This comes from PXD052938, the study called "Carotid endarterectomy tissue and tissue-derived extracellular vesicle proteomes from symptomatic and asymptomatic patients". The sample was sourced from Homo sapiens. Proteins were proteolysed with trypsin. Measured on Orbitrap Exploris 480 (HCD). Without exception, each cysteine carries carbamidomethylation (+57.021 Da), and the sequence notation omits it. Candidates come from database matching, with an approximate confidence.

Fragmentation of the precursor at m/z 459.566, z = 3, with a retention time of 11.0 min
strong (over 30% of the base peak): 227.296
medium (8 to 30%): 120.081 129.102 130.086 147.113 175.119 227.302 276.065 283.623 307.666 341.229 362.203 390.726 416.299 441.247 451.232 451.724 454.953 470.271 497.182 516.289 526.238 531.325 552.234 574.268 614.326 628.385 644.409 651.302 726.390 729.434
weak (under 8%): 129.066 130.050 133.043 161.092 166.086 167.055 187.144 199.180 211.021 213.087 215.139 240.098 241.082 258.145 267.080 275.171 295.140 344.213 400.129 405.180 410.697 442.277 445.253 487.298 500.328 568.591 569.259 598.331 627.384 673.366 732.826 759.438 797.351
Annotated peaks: 129.102 = y(1)-18, 130.086 = y(1)-17, 147.113 = y(1), 341.229 = b(3), 405.180 = y(3)-18, 442.277 = a(4), 470.271 = b(4), 552.234 = y(4), 598.331 = b(5), 651.302 = y(5), 726.390 = b(6)
Best hit: RALEQQVEEM(+15.99)K, 99%
Modified residues: oxidation on M10
Formula: C56H97N17O21S
Calculated monoisotopic mass: 1375.6766 Da
Explained intensity: 20%
Bond coverage: 6 of 10
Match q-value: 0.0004
Taxon: Homo sapiens
Observed mass: 1375.676 Da
Order taken from the database: R1-L3, E8-M10